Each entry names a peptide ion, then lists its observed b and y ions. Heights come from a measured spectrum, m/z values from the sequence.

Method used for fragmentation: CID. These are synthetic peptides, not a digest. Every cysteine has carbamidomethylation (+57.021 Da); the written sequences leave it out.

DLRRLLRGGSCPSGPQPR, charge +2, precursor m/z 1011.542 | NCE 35
BEGIN PEAKS
1847.97 = 1 = b17
1750.91 = 1 = b16
1637.87 = 2 = y15
1622.85 = 1 = b15
1525.80 = 1 = b14
1481.76 = 5 = y14
1468.78 = 1 = b13
1381.75 = 2 = b12
1368.68 = 1 = y13
1284.70 = 1 = b11
1255.60 = 2 = y12
1124.66 = 1 = b10
1099.49 = 12 = y11
1042.47 = 2 = y10
1037.63 = 8 = b9
985.45 = 59 = y9
980.61 = 8 = b8
954.03 = 83 = y17++
924.49 = 100 = b17++
923.59 = 10 = b7
898.42 = 4 = y8
897.49 = 8 = y16++
875.96 = 18 = b16++
819.44 = 9 = y15++
767.49 = 10 = b6
763.40 = 1 = b14++
738.39 = 10 = y7
691.38 = 1 = b12++
684.84 = 1 = y13++
654.40 = 1 = b5
642.85 = 1 = b11++
641.34 = 1 = y6
554.30 = 3 = y5
550.25 = 1 = y11++
541.32 = 1 = b4
519.32 = 1 = b9++
497.28 = 9 = y4
385.22 = 1 = b3
END PEAKS

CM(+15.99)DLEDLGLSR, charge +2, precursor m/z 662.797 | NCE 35
BEGIN PEAKS
1164.56 = 2 = y10
1150.48 = 5 = b10
1063.44 = 11 = b9
1017.52 = 67 = y9
950.36 = 5 = b8
902.49 = 25 = y8
893.34 = 14 = b7
789.41 = 68 = y7
780.25 = 30 = b6
665.23 = 1 = b5
545.34 = 100 = y5
536.18 = 27 = b4
509.26 = 1 = y9++
451.75 = 1 = y8++
432.26 = 66 = y4
423.10 = 25 = b3
395.21 = 1 = y7++
375.24 = 23 = y3
308.07 = 15 = b2
273.17 = 2 = y5++
262.15 = 18 = y2
END PEAKS

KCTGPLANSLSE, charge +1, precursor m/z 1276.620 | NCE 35
BEGIN PEAKS
1148.53 = 38 = y11
1129.57 = 76 = b11
1042.54 = 100 = b10
988.49 = 28 = y10
929.45 = 21 = b9
887.45 = 38 = y9
842.42 = 38 = b8
830.43 = 28 = y8
733.37 = 3 = y7
728.38 = 44 = b7
657.34 = 19 = b6
620.29 = 5 = y6
549.25 = 3 = y5
544.25 = 1 = b5
447.20 = 1 = b4
435.21 = 1 = y4
390.18 = 1 = b3
END PEAKS